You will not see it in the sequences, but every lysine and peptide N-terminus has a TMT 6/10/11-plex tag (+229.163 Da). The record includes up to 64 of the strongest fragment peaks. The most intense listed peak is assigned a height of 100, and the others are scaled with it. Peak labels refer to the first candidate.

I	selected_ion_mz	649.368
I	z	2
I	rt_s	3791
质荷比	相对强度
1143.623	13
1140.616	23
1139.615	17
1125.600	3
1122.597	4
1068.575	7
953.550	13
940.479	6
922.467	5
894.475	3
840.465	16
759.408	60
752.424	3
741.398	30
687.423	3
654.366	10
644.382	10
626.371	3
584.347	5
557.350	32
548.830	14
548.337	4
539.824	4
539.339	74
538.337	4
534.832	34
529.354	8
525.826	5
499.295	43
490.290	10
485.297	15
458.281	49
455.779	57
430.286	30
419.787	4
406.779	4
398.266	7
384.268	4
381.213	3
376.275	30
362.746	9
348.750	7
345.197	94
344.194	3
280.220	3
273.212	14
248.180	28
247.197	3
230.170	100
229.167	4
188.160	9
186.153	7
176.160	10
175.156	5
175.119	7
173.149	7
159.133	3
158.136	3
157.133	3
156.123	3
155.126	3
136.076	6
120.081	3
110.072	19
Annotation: 376.275: y1 +K | 539.339: y2 +Y | 654.366: y3 +D | 741.398: y4 +S | 840.465: y5 +V | 953.550: y6 +I | 345.197: b1 +D | 458.281: b2 +I | 557.350: b3 +V | 644.382: b4 +S | 759.408: b5 +D | 922.467: b6 +Y | 626.371: b4-H2O | 430.286: a2 | 529.354: a3 | 894.475: a6 | 136.076: immonium Y | 230.170: intact tag
Proposed peptide: DIVSDYK (near certain)
Modifications: only the fixed ones
Molecular formula: C53[13C]8H98N10[15N]2O18
Calculated mass: 1296.7331 Da
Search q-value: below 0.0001
Protein: Nebulin (NEB, F6U1P4)
Order not shown by the fragments: none

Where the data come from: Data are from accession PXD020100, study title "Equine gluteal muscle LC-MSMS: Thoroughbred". Sample origin: Equus caballus. Protein digestion was performed with trypsin. The mass spectrometer was Q Exactive HF.